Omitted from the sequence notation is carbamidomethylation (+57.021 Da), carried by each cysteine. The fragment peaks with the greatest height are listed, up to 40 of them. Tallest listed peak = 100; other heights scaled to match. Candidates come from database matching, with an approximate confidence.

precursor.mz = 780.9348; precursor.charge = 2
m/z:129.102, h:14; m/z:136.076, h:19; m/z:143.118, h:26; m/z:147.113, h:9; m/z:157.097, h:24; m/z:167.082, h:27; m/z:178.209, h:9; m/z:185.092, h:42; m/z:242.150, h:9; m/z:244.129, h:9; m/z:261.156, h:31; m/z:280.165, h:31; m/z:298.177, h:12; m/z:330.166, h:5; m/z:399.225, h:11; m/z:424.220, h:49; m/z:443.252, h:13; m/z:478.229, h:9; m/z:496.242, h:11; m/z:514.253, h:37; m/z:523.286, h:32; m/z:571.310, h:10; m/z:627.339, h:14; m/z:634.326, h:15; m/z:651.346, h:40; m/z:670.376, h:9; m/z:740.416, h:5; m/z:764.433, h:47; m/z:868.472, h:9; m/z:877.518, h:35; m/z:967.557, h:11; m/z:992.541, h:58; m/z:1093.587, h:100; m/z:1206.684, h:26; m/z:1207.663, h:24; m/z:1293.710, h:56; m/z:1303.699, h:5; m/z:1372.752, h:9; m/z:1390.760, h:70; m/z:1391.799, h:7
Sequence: GLPSLTDIIQVYNK (99%)
Mods: none
Calculated monoisotopic mass: 1559.8559 Da
Source protein: Nucleolar protein dao-5 isoform X1 (LOC113495465, A0A7E5VNZ1)
Location: 42-55
Measured neutral mass: 1559.855 Da
Fragment annotation:
m/z:129.102, h:14, ann:y1-H2O; m/z:136.076, h:19, ann:imm(Y); m/z:143.118, h:26, ann:a2; m/z:147.113, h:9, ann:y1; m/z:157.097, h:24, ann:internal PS-CO; m/z:167.082, h:27, ann:internal PS-H2O; m/z:178.209, h:9, ann:n/a; m/z:185.092, h:42, ann:internal PS; m/z:242.150, h:9, ann:internal IQ; m/z:244.129, h:9, ann:y2-NH3; m/z:261.156, h:31, ann:y2; m/z:280.165, h:31, ann:internal LPS-H2O; m/z:298.177, h:12, ann:internal LPS; m/z:330.166, h:5, ann:internal LTD; m/z:399.225, h:11, ann:internal PSLT; m/z:424.220, h:49, ann:y3; m/z:443.252, h:13, ann:internal LTDI; m/z:478.229, h:9, ann:n/a; m/z:496.242, h:11, ann:n/a; m/z:514.253, h:37, ann:internal PSLTD; m/z:523.286, h:32, ann:y4; m/z:571.310, h:10, ann:n/a; m/z:627.339, h:14, ann:internal PSLTDI; m/z:634.326, h:15, ann:y5-NH3; m/z:651.346, h:40, ann:y5; m/z:670.376, h:9, ann:n/a; m/z:740.416, h:5, ann:n/a; m/z:764.433, h:47, ann:y6; m/z:868.472, h:9, ann:n/a; m/z:877.518, h:35, ann:y7; m/z:967.557, h:11, ann:n/a; m/z:992.541, h:58, ann:y8; m/z:1093.587, h:100, ann:y9; m/z:1206.684, h:26, ann:y10; m/z:1207.663, h:24, ann:n/a; m/z:1293.710, h:56, ann:y11; m/z:1303.699, h:5, ann:n/a; m/z:1372.752, h:9, ann:y12-H2O; m/z:1390.760, h:70, ann:y12; m/z:1391.799, h:7, ann:n/a

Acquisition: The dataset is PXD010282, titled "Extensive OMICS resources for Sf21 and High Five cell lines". The study's record names Spodoptera frugiperda and Trichoplusia ni. Experimental condition: strain: High Five; material: cells; extract: tryptic peptides, high pH reversed-phase prefractionated; method: MaxQuant Andromeda peak list, HCD FTMS. For digestion, trypsin was used. Charge deconvolution was applied to those fragments whose charge was readable.